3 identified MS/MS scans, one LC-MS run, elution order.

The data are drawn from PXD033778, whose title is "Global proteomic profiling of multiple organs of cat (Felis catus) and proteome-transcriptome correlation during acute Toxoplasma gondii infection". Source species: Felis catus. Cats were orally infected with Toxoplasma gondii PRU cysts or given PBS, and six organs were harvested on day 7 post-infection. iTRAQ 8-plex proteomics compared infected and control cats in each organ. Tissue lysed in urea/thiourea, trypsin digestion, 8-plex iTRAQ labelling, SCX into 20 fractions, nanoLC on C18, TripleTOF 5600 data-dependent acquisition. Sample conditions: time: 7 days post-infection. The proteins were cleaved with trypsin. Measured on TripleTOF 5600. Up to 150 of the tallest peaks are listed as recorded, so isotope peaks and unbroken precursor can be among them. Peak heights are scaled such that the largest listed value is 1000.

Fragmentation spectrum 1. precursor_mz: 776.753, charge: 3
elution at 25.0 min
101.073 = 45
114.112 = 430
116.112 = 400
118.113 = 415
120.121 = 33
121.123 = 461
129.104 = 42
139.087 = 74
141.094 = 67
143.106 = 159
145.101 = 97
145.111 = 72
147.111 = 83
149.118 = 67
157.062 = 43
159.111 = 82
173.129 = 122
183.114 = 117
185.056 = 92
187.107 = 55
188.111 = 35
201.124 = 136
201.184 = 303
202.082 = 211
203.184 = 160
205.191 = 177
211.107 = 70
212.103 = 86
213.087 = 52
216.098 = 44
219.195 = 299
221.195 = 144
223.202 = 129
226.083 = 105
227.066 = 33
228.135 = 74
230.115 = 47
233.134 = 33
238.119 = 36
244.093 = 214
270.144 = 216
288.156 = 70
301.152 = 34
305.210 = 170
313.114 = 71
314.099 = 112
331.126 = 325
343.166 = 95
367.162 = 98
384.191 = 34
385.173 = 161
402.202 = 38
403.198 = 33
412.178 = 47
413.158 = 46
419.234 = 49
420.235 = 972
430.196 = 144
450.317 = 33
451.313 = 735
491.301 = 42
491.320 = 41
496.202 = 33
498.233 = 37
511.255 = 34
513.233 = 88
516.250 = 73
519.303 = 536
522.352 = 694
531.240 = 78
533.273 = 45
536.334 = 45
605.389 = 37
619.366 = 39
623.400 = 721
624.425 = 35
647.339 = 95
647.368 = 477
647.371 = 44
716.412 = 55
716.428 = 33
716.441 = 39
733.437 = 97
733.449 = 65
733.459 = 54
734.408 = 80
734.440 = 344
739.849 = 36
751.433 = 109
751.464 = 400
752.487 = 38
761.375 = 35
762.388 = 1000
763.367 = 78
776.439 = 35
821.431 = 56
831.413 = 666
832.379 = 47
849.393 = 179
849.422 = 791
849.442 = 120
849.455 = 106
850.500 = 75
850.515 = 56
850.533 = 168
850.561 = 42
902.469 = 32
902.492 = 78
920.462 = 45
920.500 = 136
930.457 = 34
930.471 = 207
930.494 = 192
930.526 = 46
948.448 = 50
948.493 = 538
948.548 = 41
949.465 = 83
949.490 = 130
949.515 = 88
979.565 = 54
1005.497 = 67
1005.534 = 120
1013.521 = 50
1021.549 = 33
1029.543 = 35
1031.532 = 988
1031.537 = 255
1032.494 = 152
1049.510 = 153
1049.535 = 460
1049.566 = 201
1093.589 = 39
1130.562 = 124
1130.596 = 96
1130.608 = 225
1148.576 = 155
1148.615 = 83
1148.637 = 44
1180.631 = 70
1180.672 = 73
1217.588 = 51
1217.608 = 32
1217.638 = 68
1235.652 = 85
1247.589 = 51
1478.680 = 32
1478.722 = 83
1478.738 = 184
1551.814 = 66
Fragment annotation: 451.313 [y(1) +K[iTRAQ8plex]], 522.352 [y(2) +A], 623.400 [y(3) +T], 751.464 [y(4) +Q], 850.533 [y(5) +V], 979.565 [y(6) +E], 1093.589 [y(7) +N], 1180.631 [y(8) +S], 420.235 [b(1) +[iTRAQ8plex]-D], 519.303 [b(2) +V], 647.368 [b(3) +Q], 762.388 [b(4) +D], 849.422 [b(5) +S], 948.493 [b(6) +V], 1049.535 [b(7) +T], 1148.615 [b(8) +V], 1235.652 [b(9) +S], 1478.722 [b(11) +NE], 605.389 [y(3)-H2O], 733.449 [y(4)-H2O], 734.440 [y(4)-NH3], 831.413 [b(5)-H2O], 832.379 [b(5)-NH3], 930.494 [b(6)-H2O], 1031.532 [b(7)-H2O], 1032.494 [b(7)-NH3], 1130.596 [b(8)-H2O], 1217.638 [b(9)-H2O], 491.320 [a(2)], 619.366 [a(3)], 821.431 [a(5)], 920.500 [a(6)], 1021.549 [a(7)], 159.111 [internal SV-CO], 173.129 [internal VT-CO], 183.114 [internal VT-H2O], 187.107 [internal SV], 201.124 [internal VT], 202.082 [internal SN], 216.098 [internal QD-CO], 228.135 [internal VQ], 244.093 [internal QD], 270.144 [internal SVT-H2O], 288.156 [internal SVT], 301.152 [internal VSN], 313.114 [internal QDS-H2O], 331.126 [internal QDS], 305.210 [cleaved tag], 114.112 [reporter ion], 116.112 [reporter ion], 118.113 [reporter ion], 120.121 [reporter ion], 121.123 [reporter ion], 949.490 [b(6) M+1]
Sequences that fit:
1. [iTRAQ8plex]-DVQDSVTVSNEVQTAK[iTRAQ8plex]: 99%
Monoisotopic mass: 2327.2430 Da | Intensity explained: 65% | Cleavages seen: 15 of 15

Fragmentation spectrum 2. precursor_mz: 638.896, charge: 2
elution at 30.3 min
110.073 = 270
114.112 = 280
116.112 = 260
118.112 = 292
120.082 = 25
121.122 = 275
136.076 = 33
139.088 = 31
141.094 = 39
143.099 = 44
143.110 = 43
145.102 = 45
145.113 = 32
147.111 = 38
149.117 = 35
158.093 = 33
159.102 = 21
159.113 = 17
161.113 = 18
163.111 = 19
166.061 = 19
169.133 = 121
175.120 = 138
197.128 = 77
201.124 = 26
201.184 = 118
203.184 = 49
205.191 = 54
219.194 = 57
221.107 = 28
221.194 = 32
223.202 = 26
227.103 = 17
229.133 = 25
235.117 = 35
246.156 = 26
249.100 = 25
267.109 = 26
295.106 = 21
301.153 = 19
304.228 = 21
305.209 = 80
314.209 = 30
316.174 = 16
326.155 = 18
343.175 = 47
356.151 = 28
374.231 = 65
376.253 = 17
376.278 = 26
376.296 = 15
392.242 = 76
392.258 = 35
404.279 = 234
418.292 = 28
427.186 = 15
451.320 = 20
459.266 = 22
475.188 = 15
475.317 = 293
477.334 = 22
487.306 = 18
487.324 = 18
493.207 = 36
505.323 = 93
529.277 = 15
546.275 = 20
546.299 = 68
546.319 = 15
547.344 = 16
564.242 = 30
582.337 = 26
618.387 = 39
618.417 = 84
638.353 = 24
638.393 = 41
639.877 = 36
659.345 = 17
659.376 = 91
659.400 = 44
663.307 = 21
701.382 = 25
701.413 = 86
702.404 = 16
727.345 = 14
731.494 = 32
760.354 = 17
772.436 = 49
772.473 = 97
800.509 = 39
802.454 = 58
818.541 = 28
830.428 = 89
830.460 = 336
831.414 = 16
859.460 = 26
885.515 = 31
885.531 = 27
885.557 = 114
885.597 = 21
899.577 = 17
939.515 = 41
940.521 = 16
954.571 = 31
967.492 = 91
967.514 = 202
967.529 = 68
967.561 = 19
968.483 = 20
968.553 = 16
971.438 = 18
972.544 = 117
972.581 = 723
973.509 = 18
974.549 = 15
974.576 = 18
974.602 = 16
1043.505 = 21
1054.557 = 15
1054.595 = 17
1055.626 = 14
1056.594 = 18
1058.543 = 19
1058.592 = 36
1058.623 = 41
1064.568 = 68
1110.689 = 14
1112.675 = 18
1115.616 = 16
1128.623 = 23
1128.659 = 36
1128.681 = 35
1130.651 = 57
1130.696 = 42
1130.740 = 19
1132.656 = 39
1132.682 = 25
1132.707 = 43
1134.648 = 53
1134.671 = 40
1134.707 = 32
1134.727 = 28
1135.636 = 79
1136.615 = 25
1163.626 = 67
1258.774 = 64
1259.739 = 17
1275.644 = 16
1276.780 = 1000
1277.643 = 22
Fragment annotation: 175.120 [y(1) +R], 246.156 [y(2) +A], 459.266 [y(4) +VN], 546.299 [y(5) +S], 659.376 [y(6) +L], 772.473 [y(7) +L], 885.557 [y(8) +L], 392.242 [b(1) +[iTRAQ8plex]-S], 505.323 [b(2) +L], 618.417 [b(3) +L], 731.494 [b(4) +L], 818.541 [b(5) +S], 158.093 [y(1)-NH3], 229.133 [y(2)-NH3], 343.175 [y(3)-NH3], 529.277 [y(5)-NH3], 487.324 [b(2)-H2O], 800.509 [b(5)-H2O], 899.577 [b(6)-H2O], 477.334 [a(2)], 114.112 [reporter ion], 116.112 [reporter ion], 118.112 [reporter ion], 121.122 [reporter ion]
Sequences that fit:
1. [iTRAQ8plex]-SLLLSVNAR: 90%
Monoisotopic mass: 1275.7817 Da | Intensity explained: 24% | Cleavages seen: 7 of 8

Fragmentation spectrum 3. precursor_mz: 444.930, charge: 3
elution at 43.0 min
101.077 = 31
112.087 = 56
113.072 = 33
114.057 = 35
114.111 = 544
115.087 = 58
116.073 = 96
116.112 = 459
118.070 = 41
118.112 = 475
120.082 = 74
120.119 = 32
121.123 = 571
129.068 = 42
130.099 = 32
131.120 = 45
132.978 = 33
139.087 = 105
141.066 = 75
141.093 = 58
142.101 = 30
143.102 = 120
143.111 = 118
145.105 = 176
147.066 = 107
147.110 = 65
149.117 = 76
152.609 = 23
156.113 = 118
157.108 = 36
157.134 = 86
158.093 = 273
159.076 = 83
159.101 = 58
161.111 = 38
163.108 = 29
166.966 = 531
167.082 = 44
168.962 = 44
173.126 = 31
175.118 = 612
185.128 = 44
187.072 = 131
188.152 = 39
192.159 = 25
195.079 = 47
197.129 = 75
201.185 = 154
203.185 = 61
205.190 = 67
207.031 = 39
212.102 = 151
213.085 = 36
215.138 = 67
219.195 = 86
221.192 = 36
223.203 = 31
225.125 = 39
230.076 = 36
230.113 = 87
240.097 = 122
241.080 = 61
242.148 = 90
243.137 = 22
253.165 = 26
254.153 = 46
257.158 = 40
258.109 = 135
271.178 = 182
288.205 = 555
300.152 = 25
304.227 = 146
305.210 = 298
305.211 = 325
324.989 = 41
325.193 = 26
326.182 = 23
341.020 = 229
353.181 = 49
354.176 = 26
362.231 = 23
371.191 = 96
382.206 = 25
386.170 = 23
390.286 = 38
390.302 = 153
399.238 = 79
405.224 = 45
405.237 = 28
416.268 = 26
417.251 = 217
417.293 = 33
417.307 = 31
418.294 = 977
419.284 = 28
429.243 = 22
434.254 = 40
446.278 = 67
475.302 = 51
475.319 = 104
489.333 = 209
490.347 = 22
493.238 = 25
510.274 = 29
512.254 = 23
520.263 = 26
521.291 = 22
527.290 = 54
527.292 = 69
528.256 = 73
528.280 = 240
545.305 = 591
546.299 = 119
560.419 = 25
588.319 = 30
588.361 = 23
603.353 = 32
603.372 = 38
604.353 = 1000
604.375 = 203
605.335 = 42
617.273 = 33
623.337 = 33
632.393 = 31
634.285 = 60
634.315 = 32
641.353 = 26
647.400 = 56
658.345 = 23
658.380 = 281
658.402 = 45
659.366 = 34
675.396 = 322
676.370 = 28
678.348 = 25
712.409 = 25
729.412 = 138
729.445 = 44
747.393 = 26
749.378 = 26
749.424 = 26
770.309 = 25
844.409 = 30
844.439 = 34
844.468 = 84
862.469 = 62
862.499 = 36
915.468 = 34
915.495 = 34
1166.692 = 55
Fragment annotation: 175.118 [y(1) +R], 288.205 [y(2) +L], 417.251 [y(3) +E], 545.305 [y(4) +Q], 658.380 [y(5) +L], 729.412 [y(6) +A], 844.439 [y(7) +D], 915.495 [y(8) +A], 418.294 [b(1) +[iTRAQ8plex]-L], 489.333 [b(2) +A], 604.353 [b(3) +D], 675.396 [b(4) +A], 157.108 [y(1)-H2O], 158.093 [y(1)-NH3], 271.178 [y(2)-NH3], 399.238 [y(3)-H2O], 527.292 [y(4)-H2O], 528.280 [y(4)-NH3], 641.353 [y(5)-NH3], 712.409 [y(6)-NH3], 390.302 [a(1)], 647.400 [a(4)], 157.134 [internal AL-CO], 159.076 [internal AD-CO], 185.128 [internal AL], 187.072 [internal AD], 230.113 [internal QE-CO], 240.097 [internal QE-H2O], 242.148 [internal LQ], 258.109 [internal QE], 300.152 [internal DAL], 353.181 [internal LQE-H2O], 371.191 [internal LQE], 112.087 [immonium R-NH3], 305.211 [cleaved tag], 114.111 [reporter ion], 116.112 [reporter ion], 118.112 [reporter ion], 120.119 [reporter ion]
Sequences that fit:
1. [iTRAQ8plex]-LADALQELR: 99%
Monoisotopic mass: 1331.7716 Da | Intensity explained: 56% | Cleavages seen: 8 of 8